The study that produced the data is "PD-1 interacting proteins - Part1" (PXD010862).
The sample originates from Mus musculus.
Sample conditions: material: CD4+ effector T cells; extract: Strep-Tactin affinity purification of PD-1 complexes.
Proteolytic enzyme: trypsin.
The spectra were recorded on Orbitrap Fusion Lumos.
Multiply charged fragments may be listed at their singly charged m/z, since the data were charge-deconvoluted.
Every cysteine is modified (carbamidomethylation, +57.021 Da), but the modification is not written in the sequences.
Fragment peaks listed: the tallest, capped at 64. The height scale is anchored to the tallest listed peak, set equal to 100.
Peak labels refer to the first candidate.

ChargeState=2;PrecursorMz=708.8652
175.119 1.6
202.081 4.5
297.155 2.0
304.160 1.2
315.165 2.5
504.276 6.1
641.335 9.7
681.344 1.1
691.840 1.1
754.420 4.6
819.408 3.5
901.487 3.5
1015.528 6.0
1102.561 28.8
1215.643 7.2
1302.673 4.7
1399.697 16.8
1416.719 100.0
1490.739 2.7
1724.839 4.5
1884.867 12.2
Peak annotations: [(175.12, "y1"), (202.08, "b2"), (297.16, "b3-H2O"), (304.16, "y2"), (315.17, "b3"), (504.28, "y4"), (641.34, "y5"), (754.42, "y6"), (901.49, "y7"), (1015.53, "y8"), (1102.56, "y9"), (1215.64, "y10"), (1302.67, "y11"), (1416.72, "p")]
ID: NSISNFLHSLER
Posterior probability: 99%
Mods: none; Molecular formula: C61H97N19O20; Calculated monoisotopic mass: 1415.7157 Da; Mass error: +0.1 ppm; From protein: Acetyl-CoA carboxylase 1 (Acaca, Q5SWU9); Residues: 645-656; Species: Mus musculus; Residues the ladder does not order: S9-L10